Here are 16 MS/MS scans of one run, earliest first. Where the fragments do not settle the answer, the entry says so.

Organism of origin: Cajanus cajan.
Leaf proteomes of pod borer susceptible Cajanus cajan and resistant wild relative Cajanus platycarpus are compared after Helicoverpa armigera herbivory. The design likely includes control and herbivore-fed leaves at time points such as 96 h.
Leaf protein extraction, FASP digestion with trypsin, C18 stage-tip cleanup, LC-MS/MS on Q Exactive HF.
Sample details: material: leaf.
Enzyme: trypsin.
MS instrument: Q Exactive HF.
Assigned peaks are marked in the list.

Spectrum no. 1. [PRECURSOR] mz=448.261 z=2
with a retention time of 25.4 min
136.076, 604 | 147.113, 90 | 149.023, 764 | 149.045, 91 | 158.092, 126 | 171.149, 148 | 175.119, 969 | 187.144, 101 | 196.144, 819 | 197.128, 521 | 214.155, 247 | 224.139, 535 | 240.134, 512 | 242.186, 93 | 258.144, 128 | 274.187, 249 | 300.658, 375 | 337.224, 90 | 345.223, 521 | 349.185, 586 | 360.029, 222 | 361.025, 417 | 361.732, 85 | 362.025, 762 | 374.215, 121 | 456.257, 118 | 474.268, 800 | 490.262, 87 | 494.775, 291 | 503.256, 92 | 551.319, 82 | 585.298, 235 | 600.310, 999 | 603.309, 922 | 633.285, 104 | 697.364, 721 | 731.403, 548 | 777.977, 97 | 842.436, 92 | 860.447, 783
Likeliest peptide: no peptide assigned
Some peaks fit a peptide that may have been co-isolated: QIIKEKEEAVR (3+, m/z 448.26): 175.119 = y1, 274.187 = y2, 345.223 = y3, 474.268 = y4, 603.309 = y5, 731.403 = y6, 860.447 = y7

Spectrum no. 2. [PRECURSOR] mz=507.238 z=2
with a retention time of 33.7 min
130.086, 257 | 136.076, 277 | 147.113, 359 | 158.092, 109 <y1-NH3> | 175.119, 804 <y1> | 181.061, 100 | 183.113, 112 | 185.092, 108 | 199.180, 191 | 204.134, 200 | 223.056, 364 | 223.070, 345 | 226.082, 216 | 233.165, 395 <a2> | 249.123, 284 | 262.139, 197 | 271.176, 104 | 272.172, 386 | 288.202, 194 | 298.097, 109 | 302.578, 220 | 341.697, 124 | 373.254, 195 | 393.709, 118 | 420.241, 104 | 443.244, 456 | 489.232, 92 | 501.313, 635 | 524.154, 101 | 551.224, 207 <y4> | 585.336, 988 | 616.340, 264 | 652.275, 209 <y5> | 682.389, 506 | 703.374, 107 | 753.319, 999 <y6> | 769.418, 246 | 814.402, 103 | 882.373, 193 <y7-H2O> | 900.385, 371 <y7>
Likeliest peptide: IFTTC[Carbamidomethyl]SER (prob. 90%)
Chemical formula: C42H68N12O15S | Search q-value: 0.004 | Protein match: Cytochrome P450 97B2 (KK1_025378, A0A151SCY3) | Organism: Cajanus cajan
Another precursor seems to contribute: ENSPPDVVR (2+, m/z 506.76): 373.254 = y3, 585.336 = y5, 682.389 = y6, 769.418 = y7

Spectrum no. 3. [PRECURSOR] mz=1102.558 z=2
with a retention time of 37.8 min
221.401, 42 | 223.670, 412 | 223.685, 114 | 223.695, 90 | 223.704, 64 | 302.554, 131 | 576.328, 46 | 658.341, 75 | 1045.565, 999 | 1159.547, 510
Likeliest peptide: no confident match

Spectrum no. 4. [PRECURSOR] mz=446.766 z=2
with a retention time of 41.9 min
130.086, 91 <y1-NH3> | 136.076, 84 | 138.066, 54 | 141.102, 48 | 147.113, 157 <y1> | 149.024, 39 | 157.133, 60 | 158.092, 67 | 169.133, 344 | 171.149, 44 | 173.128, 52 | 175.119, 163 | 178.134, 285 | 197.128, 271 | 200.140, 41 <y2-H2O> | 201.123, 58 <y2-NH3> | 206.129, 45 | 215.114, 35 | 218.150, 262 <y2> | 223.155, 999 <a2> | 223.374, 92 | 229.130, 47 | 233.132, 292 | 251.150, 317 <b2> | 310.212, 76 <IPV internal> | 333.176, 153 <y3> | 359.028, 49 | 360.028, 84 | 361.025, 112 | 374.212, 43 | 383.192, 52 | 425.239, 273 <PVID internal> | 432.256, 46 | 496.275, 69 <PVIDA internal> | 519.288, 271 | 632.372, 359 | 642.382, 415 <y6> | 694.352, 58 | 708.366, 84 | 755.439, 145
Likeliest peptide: HIPVIDAK (prob. 70%); none of these (prob. 30%)

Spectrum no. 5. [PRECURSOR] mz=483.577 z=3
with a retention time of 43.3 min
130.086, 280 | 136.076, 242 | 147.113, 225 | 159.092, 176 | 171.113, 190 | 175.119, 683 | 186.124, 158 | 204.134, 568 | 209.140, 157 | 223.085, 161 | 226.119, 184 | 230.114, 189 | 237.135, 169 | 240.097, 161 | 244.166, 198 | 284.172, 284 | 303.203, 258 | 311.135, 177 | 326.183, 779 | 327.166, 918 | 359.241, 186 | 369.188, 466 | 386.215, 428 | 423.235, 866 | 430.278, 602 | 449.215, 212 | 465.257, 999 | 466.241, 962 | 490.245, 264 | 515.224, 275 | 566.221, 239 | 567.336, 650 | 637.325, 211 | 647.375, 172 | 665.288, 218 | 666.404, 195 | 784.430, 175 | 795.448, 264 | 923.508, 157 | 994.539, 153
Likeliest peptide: none found

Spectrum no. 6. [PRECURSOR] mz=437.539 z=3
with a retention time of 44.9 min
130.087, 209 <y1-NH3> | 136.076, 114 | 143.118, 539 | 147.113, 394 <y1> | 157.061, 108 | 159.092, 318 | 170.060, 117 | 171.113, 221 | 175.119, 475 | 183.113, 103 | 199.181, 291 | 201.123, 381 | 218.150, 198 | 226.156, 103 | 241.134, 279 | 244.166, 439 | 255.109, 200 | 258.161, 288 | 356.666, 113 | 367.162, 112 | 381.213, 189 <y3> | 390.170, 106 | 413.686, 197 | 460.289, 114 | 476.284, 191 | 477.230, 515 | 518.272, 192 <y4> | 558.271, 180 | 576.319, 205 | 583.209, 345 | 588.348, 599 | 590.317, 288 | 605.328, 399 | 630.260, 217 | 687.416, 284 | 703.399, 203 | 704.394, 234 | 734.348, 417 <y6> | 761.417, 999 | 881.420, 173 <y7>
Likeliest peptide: SNEVFSEHFSK (prob. 90%)
Chemical formula: C58H83N15O20 | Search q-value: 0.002 | Protein match: Basic leucine zipper and W2 domain-containing protein 2 (KK1_018759, A0A151TAU7) | Organism: Cajanus cajan

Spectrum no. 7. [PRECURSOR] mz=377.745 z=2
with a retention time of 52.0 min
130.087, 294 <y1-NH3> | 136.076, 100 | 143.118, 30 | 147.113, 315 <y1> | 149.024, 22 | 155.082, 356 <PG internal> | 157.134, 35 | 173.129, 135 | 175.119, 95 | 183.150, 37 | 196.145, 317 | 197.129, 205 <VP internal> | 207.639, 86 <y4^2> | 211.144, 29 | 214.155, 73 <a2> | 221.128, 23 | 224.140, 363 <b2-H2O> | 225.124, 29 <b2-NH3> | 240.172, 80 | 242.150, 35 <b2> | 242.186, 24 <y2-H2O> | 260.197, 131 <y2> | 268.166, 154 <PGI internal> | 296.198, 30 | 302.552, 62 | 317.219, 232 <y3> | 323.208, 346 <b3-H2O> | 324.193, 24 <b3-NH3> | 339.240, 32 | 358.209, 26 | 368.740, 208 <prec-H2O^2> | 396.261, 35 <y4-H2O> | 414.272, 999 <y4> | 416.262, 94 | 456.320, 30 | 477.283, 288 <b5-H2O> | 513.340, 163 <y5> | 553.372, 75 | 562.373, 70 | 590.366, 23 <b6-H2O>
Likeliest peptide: QLVPGIK (prob. 90%)
Chemical formula: C35H63N9O9 | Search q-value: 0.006

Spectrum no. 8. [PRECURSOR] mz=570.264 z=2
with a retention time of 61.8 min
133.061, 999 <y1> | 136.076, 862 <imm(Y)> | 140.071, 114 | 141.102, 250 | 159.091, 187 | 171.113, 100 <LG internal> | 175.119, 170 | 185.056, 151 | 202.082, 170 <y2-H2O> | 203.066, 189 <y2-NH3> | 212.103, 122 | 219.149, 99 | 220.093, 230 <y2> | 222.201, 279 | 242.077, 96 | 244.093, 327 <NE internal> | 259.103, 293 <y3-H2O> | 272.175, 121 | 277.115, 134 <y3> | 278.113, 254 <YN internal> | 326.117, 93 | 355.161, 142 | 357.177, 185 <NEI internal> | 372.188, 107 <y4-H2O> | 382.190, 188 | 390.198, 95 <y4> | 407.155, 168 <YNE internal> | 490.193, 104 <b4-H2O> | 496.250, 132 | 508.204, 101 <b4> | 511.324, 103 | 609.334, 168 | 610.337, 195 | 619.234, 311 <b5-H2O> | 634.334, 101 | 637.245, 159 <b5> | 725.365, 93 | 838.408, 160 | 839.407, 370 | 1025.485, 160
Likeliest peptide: ETYNEILGSN (prob. 98%)
Chemical formula: C48H74N12O20 | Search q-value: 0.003 | Protein match: Cyanobacterial aminoacyl-tRNA synthetase CAAD domain-containing protein (KK1_039900, A0A151R866) | Organism: Cajanus cajan

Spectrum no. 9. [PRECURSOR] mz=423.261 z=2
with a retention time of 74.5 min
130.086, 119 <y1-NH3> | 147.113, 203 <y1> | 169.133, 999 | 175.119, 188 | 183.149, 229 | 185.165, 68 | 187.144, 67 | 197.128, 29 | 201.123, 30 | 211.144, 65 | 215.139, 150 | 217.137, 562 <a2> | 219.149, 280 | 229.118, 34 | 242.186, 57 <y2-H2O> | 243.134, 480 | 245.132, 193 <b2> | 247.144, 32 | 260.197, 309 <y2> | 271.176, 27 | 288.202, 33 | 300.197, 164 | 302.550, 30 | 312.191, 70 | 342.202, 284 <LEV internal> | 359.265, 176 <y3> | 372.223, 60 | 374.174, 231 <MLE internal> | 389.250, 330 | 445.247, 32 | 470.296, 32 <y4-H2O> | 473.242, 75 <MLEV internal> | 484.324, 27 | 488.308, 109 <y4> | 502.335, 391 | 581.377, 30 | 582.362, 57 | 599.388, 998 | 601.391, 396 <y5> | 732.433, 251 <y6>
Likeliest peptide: LMLEVLK (prob. 98%)
Chemical formula: C39H72N8O10S | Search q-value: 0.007 | Protein match: RAN GTPase-activating protein 1 (KK1_006847, A0A151U4C5) | Organism: Cajanus cajan

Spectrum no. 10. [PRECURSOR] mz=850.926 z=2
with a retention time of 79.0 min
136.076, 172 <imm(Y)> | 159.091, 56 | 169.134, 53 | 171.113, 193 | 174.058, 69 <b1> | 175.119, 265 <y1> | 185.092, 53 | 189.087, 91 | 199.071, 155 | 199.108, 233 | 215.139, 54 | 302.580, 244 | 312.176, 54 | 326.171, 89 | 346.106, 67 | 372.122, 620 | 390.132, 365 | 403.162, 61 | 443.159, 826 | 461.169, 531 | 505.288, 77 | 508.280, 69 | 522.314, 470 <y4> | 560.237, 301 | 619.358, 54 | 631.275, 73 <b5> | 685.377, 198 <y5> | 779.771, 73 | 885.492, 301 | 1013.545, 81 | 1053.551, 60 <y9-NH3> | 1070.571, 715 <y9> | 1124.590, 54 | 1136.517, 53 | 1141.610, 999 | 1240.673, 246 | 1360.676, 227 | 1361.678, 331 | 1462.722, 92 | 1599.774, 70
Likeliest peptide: [Acetyl]-MRSVDAGEKYTFVR (prob. 45%); none of these (prob. 55%)

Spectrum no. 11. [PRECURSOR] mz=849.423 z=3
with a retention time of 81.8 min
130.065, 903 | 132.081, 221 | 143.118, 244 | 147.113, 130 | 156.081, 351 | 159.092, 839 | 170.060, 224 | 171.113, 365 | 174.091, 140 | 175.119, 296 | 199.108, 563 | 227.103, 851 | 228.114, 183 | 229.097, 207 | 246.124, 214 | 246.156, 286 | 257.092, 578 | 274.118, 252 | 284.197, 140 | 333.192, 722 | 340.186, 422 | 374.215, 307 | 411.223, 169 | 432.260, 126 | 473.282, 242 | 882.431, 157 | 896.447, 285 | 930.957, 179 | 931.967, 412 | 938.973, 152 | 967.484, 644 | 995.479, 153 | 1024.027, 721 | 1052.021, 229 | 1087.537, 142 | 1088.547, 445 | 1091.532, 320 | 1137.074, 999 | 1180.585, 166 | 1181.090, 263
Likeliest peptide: unidentified

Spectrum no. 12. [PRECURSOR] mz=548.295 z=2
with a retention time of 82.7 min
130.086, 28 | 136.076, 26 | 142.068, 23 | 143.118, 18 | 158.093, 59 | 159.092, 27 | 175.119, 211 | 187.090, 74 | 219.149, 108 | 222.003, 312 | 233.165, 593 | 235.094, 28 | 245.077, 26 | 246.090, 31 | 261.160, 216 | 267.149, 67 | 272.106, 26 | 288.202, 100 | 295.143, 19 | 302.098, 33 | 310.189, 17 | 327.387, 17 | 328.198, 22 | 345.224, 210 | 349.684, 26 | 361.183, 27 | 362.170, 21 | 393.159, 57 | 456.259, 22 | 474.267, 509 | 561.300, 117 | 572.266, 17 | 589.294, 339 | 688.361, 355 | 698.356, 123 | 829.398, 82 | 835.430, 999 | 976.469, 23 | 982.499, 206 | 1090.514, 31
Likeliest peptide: no confident match

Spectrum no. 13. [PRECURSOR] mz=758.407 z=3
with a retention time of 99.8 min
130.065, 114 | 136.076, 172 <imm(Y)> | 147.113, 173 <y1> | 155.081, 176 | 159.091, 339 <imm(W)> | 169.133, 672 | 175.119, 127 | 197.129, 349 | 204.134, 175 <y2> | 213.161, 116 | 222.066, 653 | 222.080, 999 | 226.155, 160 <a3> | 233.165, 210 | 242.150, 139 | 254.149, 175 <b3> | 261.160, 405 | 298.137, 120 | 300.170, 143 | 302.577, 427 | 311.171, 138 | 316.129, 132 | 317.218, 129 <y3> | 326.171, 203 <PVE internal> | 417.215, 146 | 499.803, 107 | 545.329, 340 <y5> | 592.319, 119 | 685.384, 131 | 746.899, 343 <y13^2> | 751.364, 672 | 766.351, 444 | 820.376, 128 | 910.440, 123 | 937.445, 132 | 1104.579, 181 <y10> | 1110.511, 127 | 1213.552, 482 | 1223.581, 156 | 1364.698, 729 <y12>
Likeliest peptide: VGPVEWLKPYTDETIVELGK (prob. 90%)
Chemical formula: C106H165N23O32 | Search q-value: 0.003 | Protein match: Ferrochelatase (KK1_004609, A0A151SU66) | Organism: Cajanus cajan

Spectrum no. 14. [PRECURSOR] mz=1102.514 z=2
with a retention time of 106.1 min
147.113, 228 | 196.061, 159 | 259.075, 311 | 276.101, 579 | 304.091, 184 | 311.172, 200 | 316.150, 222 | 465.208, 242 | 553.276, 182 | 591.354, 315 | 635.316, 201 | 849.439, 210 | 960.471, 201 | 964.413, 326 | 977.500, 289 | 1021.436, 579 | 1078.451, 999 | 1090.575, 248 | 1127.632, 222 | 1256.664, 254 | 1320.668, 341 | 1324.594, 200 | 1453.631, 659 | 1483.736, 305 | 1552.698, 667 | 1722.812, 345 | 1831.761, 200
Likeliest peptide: none found
Some peaks fit a peptide that may have been co-isolated: SDLEM[Oxidation]QYETLQEELM[Oxidation]ALK (2+, m/z 1102.01): 147.113 = y1, 316.150 = b3, 591.354 = y5, 849.439 = y7, 977.500 = y8, 1090.575 = y9, 1320.668 = y11, 1483.736 = y12

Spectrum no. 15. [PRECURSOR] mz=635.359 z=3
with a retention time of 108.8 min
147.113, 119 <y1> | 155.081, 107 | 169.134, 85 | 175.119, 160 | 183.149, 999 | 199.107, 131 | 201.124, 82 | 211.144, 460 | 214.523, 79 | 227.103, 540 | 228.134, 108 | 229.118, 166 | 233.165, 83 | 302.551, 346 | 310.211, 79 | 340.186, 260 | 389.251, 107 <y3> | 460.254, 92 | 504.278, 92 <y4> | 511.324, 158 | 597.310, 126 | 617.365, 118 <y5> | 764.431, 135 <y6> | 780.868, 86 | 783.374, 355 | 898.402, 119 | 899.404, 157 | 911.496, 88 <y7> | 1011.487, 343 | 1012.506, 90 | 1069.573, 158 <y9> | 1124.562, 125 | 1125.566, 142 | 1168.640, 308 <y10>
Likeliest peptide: AAGPVQVIVGTFFIDNKK (prob. 90%)
Chemical formula: C89H142N22O24 | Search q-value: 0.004 | Protein match: AT-hook motif nuclear-localized protein (KK1_011120, A0A151TXP1) | Organism: Cajanus cajan

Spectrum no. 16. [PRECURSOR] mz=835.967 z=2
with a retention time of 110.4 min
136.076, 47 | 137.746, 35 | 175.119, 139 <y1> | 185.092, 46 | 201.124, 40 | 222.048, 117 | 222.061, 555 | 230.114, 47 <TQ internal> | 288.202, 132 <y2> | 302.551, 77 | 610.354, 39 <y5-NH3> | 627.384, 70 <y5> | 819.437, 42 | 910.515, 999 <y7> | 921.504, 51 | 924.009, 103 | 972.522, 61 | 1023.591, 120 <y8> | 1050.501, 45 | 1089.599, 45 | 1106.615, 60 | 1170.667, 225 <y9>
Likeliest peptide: VATTQFIPWPIEIR (prob. 90%)
Chemical formula: C80H123N19O20 | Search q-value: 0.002 | Protein match: Acyl-coenzyme A thioesterase 8 (KK1_021335, A0A151UCP7) | Organism: Cajanus cajan